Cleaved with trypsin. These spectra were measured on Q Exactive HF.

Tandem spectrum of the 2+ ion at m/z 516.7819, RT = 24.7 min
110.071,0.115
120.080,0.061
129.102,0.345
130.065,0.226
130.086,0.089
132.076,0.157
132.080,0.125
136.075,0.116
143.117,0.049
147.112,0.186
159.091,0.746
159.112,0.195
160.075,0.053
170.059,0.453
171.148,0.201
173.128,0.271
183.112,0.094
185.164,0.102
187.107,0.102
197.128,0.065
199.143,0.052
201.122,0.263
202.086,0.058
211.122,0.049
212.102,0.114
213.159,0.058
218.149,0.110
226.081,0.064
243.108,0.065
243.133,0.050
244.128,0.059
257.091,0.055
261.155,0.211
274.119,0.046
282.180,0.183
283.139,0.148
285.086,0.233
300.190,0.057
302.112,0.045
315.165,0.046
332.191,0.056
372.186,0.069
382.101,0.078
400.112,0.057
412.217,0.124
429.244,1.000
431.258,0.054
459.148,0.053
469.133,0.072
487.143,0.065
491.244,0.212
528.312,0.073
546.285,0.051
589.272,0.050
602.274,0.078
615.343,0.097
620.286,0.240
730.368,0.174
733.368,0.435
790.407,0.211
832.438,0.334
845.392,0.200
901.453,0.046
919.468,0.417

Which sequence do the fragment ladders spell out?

Given a precursor m/z of 516.7819 and a charge of 2+, the neutral mass equals 1031.549 Da.

y ladder as read from the C-terminus, with water plus a proton (19.018) as the base:
y1 147.112: +128.094 = K
y2 261.155: +114.043 = N
y4 491.244: +230.089 = a gap consistent with E + T, or M + V
y5 620.286: +129.042 = E
y6 733.368: +113.082 = L/I
y7 832.438: +99.070 = V
y8 919.468: +87.030 = S
From: last y ion; to: whole peptide (MH+); difference: 113.09 = L/I

b series from the N-terminal end, starting value H+ (1.007):
b2 201.122: +200.115 = a gap consistent with L/I + S, or T + V
b3 300.190: +99.068 = V

Combined: LSVLE<gap 230.089>NK. These steps give only the mass of each gap. Each L may be isoleucine.

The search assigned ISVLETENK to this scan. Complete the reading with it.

TE weighs 230.090, for the gap of 230.089.
Total: 1031.550 Da calculated, 1031.549 Da from the precursor.

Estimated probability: 99%
Fragment matches:
- y(1)-H2O, 129.102
- y(1)-NH3, 130.086
- y(1), 147.112
- a(2), 173.128
- b(2)-H2O, 183.112
- b(2), 201.122
- y(2)-NH3, 244.128
- y(2), 261.155
- b(3)-H2O, 282.180
- b(3), 300.190
- y(3)-H2O, 372.186
- y(4), 491.244
- y(5)-H2O, 602.274
- y(5), 620.286
- y(6), 733.368
- y(7), 832.438
- y(8)-H2O, 901.453
- y(8), 919.468